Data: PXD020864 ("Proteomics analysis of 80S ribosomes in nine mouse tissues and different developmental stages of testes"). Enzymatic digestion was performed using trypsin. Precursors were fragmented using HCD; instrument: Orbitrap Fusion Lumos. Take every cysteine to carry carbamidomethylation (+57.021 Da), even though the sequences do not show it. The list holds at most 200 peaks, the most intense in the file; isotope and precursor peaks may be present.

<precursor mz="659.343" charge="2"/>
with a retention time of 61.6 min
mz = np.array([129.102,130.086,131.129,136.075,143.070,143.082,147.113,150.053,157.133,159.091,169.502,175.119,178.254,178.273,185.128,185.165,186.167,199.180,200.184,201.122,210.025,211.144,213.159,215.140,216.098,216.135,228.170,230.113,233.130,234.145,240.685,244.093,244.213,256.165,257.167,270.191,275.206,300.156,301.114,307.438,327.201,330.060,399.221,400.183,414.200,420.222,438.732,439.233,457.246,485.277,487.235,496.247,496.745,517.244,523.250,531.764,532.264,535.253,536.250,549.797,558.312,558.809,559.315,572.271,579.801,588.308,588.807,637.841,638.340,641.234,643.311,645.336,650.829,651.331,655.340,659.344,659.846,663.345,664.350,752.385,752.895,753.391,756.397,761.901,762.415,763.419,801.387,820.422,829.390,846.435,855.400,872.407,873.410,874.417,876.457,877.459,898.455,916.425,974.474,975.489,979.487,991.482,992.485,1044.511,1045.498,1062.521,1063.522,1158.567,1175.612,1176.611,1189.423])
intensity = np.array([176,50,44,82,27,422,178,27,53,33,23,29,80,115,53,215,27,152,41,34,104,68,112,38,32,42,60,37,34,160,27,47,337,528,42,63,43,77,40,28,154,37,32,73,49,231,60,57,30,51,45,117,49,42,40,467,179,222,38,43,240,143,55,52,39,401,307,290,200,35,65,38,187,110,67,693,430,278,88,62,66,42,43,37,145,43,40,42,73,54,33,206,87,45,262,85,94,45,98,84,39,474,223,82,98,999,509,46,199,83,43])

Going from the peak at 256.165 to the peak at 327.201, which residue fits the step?
Measured gap 71.036 versus residue mass 71.037: a match to alanine (A).

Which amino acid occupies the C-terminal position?
K, that is, lysine.

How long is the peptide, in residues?
Number of residues: 11.

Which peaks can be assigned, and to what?
129.102 → y1-H2O+
130.086 → y1-NH3+
143.082 → b1+
147.113 → y1+
157.133 → IA-CO internal
159.091 → imm. W
185.128 → IA internal
216.135 → y2-H2O+
228.170 → a2+
234.145 → y2+
256.165 → b2+
257.167 → b2+ isotope
300.156 → IAD internal
301.114 → ADN internal
327.201 → b3+
400.183 → ADNV internal
414.200 → IADN internal
420.222 → y3+
438.732 → y7++
439.233 → y7++ isotope
487.235 → y8-H2O++
496.247 → y8++
496.745 → y8++ isotope
517.244 → y4-H2O+
523.250 → y9-NH3++
531.764 → y9++
532.264 → y9++ isotope
535.253 → y4+
588.308 → y10++
588.807 → y10++ isotope
645.336 → y5-H2O+
650.829 → precursor-NH3++
651.331 → precursor-NH3++ isotope
655.340 → b6+
659.344 → precursor++
659.846 → precursor++ isotope
663.345 → y5+
664.350 → y5+ isotope
762.415 → y6+
763.419 → y6+ isotope
876.457 → y7+
877.459 → y7+ isotope
898.455 → b8+
991.482 → y8+
992.485 → y8+ isotope
1044.511 → y9-H2O+
1045.498 → y9-NH3+
1062.521 → y9+
1063.522 → y9+ isotope
1158.567 → y10-NH3+
1175.612 → y10+
1176.611 → y10+ isotope

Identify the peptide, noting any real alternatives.
(carb)-VIADNVKDWSK
Assignment confidence: 85%
Could also be: another sequence or form (15%)

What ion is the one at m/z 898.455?
mz=898.455; ion=b8+; description=the first 8 residues (VIADNVKD), charge 1+

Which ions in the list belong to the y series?
y1, y2, y3, y4, y5, y6, y7, y8, y9 and y10.